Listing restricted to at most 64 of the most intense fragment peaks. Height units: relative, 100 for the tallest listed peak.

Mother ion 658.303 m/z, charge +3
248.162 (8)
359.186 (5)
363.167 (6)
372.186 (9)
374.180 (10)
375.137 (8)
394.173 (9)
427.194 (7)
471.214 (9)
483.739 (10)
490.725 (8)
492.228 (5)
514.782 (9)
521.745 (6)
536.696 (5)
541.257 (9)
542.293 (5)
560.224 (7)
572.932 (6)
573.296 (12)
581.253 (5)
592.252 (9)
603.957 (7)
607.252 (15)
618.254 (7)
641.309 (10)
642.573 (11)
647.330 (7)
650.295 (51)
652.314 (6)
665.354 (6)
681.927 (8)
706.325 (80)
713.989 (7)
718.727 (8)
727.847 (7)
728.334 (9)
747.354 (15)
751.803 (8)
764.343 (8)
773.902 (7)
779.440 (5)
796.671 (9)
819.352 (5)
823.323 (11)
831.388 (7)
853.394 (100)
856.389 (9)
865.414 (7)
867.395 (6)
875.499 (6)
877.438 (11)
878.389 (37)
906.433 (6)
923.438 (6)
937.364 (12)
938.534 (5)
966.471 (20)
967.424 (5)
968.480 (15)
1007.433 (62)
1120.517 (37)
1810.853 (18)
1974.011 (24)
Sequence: KFMQDPMEIFVDDETK (confidence 99%)
PTMs: none
Theoretical neutral mass: 1971.8958 Da
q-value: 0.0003
From protein: Spliceosome RNA helicase Ddx39b (Ddx39b, Q9Z1N5)
Residues: 241-256
Taxon: Mus musculus
Observed mass: 1971.887 Da
Residues the ladder does not order: K1-D5, D13-E14, T15-K16
What each peak is:
248.162 (8) (y2)
359.186 (5) (y3-H2O)
363.167 (6) (unassigned)
372.186 (9) (unassigned)
374.180 (10) (b6(2+))
375.137 (8) (unassigned)
394.173 (9) (unassigned)
427.194 (7) (y7(2+))
471.214 (9) (unassigned)
483.739 (10) (y8(2+))
490.725 (8) (unassigned)
492.228 (5) (y4)
514.782 (9) (unassigned)
521.745 (6) (unassigned)
536.696 (5) (unassigned)
541.257 (9) (unassigned)
542.293 (5) (unassigned)
560.224 (7) (unassigned)
572.932 (6) (unassigned)
573.296 (12) (unassigned)
581.253 (5) (unassigned)
592.252 (9) (unassigned)
603.957 (7) (unassigned)
607.252 (15) (y5)
618.254 (7) (unassigned)
641.309 (10) (unassigned)
642.573 (11) (unassigned)
647.330 (7) (unassigned)
650.295 (51) (b5)
652.314 (6) (prec-H2O(3+))
665.354 (6) (unassigned)
681.927 (8) (unassigned)
706.325 (80) (y6)
713.989 (7) (unassigned)
718.727 (8) (unassigned)
727.847 (7) (unassigned)
728.334 (9) (unassigned)
747.354 (15) (b6)
751.803 (8) (unassigned)
764.343 (8) (unassigned)
773.902 (7) (unassigned)
779.440 (5) (unassigned)
796.671 (9) (unassigned)
819.352 (5) (unassigned)
823.323 (11) (unassigned)
831.388 (7) (unassigned)
853.394 (100) (y7)
856.389 (9) (unassigned)
865.414 (7) (unassigned)
867.395 (6) (unassigned)
875.499 (6) (unassigned)
877.438 (11) (unassigned)
878.389 (37) (b7)
906.433 (6) (unassigned)
923.438 (6) (unassigned)
937.364 (12) (unassigned)
938.534 (5) (unassigned)
966.471 (20) (y8)
967.424 (5) (unassigned)
968.480 (15) (unassigned)
1007.433 (62) (b8)
1120.517 (37) (b9)
1810.853 (18) (unassigned)
1974.011 (24) (unassigned)

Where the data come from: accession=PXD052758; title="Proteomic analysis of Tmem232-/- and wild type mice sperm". Material from Mus musculus was analysed. The sample: material: sperm from caudal epididymis; time: 8 weeks old; multiplexed genotypes: Tmem232 knockout and wild type. Digest: trypsin. MS instrument: timsTOF Pro. Where isotope peaks gave a fragment's charge, it was converted to its singly charged m/z.